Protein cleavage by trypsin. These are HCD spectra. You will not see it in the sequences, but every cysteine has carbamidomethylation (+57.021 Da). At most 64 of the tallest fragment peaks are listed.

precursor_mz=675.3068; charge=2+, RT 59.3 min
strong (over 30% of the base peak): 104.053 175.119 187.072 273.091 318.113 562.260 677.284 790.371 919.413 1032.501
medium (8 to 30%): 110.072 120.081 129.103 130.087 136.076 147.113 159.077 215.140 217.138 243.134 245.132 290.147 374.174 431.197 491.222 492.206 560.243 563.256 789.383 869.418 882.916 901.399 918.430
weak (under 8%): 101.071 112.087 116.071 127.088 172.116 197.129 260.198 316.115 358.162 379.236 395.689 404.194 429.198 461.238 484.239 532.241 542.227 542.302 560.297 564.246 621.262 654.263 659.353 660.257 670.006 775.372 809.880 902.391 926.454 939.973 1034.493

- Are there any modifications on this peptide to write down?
  Yes - deamidation on N7.

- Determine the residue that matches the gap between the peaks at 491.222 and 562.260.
  Spacing 71.038 -> alanine (A), residue mass 71.037.

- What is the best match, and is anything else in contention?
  {"DAMLELN(deam)ASNDR": "99%"}

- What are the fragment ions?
  104.05 → immonium M
112.09 → immonium R-NH3
159.08 → a2
175.12 → y1
187.07 → b2
215.14 → internal-LE-CO
217.14 → internal-ML-CO
243.13 → internal-LE
245.13 → internal-ML
290.15 → y2
318.11 → b3
358.16 → internal-ELN(deam)
374.17 → internal-MLE
395.69 → y7^2
404.19 → y3
429.20 → internal-ELN(deam)A
431.20 → b4
491.22 → y4
542.23 → b5-H2O
560.24 → b5
562.26 → y5
660.26 → y6-NH3
677.28 → y6
790.37 → y7
901.40 → y8-H2O
902.39 → y8-NH3
919.41 → y8
1032.50 → y9

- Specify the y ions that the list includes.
  y1, y2, y3, y4, y5, y6, y7, y8 and y9.

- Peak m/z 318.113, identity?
  The peak at m/z 318.113 is the ion b3, which here means the first 3 residues (DAM), charge 1+.

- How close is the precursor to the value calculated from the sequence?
  The theoretical m/z is 675.3037, which gives an error of +4.6 ppm.

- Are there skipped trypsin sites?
  Zero missed sites.